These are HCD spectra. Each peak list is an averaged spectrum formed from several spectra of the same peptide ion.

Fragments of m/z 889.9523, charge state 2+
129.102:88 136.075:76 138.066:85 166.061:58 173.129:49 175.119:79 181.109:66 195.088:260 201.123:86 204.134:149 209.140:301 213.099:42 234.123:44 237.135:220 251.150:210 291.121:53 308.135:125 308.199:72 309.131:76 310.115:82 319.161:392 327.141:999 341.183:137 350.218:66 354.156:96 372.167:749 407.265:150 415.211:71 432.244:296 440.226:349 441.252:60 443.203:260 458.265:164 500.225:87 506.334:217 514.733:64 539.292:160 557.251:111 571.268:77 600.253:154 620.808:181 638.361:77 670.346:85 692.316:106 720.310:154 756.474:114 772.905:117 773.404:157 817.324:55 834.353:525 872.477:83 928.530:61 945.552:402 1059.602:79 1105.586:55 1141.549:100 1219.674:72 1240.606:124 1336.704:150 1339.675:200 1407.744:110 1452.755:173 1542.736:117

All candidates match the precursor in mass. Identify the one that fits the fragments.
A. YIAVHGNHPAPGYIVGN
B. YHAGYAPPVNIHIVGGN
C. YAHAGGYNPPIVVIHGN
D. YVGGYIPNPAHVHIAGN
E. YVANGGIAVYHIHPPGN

The answer is C, YAHAGGYNPPIVVIHGN. Matched fragment ions of the b and y series: 0 for A, 2 for B, 23 for C, 0 for D and 0 for E.

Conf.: 99%
What each peak is:
  136.075 imm Y
  195.088 int(HG)
  251.150 int(IH)
  308.199 int(PPI)
  309.131 y3-H2O
  310.115 y3-NH3
  327.141 y3
  350.218 int(VIH)
  354.156 b3-H2O
  372.167 b3
  407.265 int(PPIV)
  415.211 a4
  440.226 y4
  443.203 b4
  500.225 b5
  506.334 int(PPIVV)
  514.733 b10²⁺
  539.292 y5
  557.251 b6
  571.268 b11²⁺
  620.808 b12²⁺
  638.361 y6
  670.346 b13²⁺
  692.316 a7
  720.310 b7
  772.905 y15²⁺
  773.404 y15²⁺+i
  817.324 b8-NH3
  834.353 b8
  928.530 y9-NH3
  945.552 y9
  1059.602 y10
  1141.549 b11
  1240.606 b12
  1336.704 y13
  1339.675 b13
  1407.744 y14
  1452.755 b14